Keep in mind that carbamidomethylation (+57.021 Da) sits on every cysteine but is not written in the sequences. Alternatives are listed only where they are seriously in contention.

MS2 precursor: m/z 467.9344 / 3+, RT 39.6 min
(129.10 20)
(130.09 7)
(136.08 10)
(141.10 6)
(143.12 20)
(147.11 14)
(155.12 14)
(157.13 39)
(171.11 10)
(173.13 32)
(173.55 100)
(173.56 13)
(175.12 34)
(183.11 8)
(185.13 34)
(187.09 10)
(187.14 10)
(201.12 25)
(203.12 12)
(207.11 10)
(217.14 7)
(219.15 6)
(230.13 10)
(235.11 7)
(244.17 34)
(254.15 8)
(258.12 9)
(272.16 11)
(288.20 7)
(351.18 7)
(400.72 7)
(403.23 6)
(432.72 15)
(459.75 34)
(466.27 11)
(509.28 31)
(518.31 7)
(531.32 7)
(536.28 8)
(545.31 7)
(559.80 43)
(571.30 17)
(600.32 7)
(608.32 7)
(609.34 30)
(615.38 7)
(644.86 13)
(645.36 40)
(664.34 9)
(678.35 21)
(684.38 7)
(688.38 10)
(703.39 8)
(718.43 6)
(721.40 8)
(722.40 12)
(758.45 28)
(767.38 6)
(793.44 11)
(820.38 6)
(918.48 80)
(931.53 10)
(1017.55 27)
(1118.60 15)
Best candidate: LAVTVCINKIDR
How sure: confident, 99%
Close rivals: none found
Formula: C60H108N18O18S
Theoretical neutral mass: 1400.7810 Da
Mass error: +0.3 ppm
Bond coverage: 10 of 11
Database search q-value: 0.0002
Source protein: 116 kDa U5 small nuclear ribonucleoprotein component (Eftud2, O08810)
Location: 250-261
Organism: Mus musculus
Precursor neutral mass: 1400.781 Da
Residues the ladder does not order: I10-D11
Peak identities: 918.48: y7; 559.80: y9²⁺; 645.36: y5; 157.13: a2; 459.75: y7²⁺; 185.13: b2; 175.12: y1; 173.13: internal-VT-CO; 509.28: y8²⁺; 609.34: y10²⁺; 758.45: y6; 1017.55: y8; 201.12: internal-VT; 143.12: internal-AV-CO; 1118.60: y9; 644.86: y11²⁺; 272.16: internal-AVT; 171.11: internal-AV; 183.11: internal-VT-H2O; 254.15: internal-AVT-H2O; 531.32: y4; 403.23: y3

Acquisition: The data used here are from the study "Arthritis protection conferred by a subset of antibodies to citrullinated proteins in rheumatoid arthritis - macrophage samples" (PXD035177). This sample is of Mus musculus origin. Sample conditions: material: macrophage protein extract; treatment: LPS stimulation overnight; dose: 500 ng/ml LPS; extract: immunoprecipitation with biotinylated monoclonal antibody. Cleavage enzyme: trypsin. Note that the data were acquired on Orbitrap Fusion Lumos with HCD fragmentation.